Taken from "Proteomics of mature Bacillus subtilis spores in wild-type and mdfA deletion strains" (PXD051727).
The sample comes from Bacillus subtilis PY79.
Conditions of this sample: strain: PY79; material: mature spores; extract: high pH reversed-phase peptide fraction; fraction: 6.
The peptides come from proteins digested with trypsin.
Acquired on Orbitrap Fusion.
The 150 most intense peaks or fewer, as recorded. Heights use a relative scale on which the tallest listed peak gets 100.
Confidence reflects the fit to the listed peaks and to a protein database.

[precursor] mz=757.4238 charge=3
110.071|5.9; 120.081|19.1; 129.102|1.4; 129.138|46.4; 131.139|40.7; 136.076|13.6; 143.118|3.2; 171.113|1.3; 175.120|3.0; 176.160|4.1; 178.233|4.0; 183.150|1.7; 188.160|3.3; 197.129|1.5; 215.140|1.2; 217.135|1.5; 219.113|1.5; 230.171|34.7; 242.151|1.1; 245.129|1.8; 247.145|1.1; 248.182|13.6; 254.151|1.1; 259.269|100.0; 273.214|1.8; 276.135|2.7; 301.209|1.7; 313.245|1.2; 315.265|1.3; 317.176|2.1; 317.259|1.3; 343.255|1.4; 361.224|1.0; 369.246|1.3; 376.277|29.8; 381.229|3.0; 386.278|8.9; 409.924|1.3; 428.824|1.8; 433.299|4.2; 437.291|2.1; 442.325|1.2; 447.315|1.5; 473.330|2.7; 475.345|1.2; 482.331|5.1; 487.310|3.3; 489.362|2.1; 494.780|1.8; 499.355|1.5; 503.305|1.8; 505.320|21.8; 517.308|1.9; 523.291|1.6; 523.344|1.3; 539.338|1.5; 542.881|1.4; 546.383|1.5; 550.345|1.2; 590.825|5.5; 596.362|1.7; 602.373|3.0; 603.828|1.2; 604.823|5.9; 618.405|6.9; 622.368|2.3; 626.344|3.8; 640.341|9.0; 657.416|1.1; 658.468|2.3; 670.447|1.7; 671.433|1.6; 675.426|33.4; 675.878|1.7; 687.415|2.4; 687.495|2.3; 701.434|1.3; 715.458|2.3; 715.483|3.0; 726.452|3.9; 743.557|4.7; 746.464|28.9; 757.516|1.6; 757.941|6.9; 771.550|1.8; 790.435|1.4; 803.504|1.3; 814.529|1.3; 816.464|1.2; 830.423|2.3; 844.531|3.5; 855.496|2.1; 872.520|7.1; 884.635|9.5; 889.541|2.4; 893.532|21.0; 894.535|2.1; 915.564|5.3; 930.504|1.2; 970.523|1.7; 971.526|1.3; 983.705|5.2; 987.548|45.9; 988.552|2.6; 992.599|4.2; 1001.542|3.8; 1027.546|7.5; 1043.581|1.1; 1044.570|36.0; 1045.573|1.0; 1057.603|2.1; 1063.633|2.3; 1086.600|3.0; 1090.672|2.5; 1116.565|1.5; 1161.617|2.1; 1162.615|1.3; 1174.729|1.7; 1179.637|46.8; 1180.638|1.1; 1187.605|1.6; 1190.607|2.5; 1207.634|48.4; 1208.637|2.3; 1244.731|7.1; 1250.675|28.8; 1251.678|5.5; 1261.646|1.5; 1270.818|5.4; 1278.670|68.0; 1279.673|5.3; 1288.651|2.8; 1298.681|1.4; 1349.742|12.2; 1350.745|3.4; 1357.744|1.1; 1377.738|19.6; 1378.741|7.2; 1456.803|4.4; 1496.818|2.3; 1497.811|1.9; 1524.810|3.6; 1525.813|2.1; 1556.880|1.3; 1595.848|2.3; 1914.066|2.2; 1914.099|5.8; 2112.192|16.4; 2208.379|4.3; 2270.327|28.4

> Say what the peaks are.
y1 376.277, y2 505.320, y3 618.405, y4 675.426, y5 746.464, y6 893.532, y7 992.599, y8 1063.633, b2 499.355, b5 872.520, b6 987.548, b7 1044.570, b8 1207.634, b9 1278.670, b10 1377.738, b11 1524.810, b12 1595.848, y2-H2O 487.310, y4-H2O 657.416, b2-NH3 482.331, b4-NH3 726.452, b5-NH3 855.496, b6-NH3 970.523, b7-NH3 1027.546, b8-NH3 1190.607, b9-NH3 1261.646, a5 844.531, a8 1179.637, a9 1250.675, a10 1349.742, a11 1496.818, AV-CO internal 143.118, AV internal 171.113, PF-CO internal 217.135, FA internal 219.113, AGL internal 242.151, PF internal 245.129, VF internal 247.145, FAG internal 276.135, imm F 120.081, imm Y 136.076, whole tag 230.171, tag reporter 129.138, tag reporter 131.139, y6 M+1 894.535, b6-NH3 M+1 971.526, b6 M+1 988.552, b7 M+1 1045.573, a8 M+1 1180.638, b8 M+1 1208.637, a9 M+1 1251.678, b9 M+1 1279.673, a10 M+1 1350.745, b10 M+1 1378.741, a11 M+1 1497.811, b11 M+1 1525.813

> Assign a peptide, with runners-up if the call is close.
{"[+229.1629]-RLPFEN[+0.9840]GYAVFAGLEK[+229.1629]": "99%"}

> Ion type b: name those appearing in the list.
b2, b5, b6, b7, b8, b9, b10, b11 and b12.

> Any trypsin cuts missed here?
Yes: after R1 (1 in all).

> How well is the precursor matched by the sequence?
Theory gives m/z 757.4244; the error is then -0.7 ppm.

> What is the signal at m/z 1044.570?
Identity of m/z 1044.570: b7 - the first 7 residues (RLPFENG), charge 1+.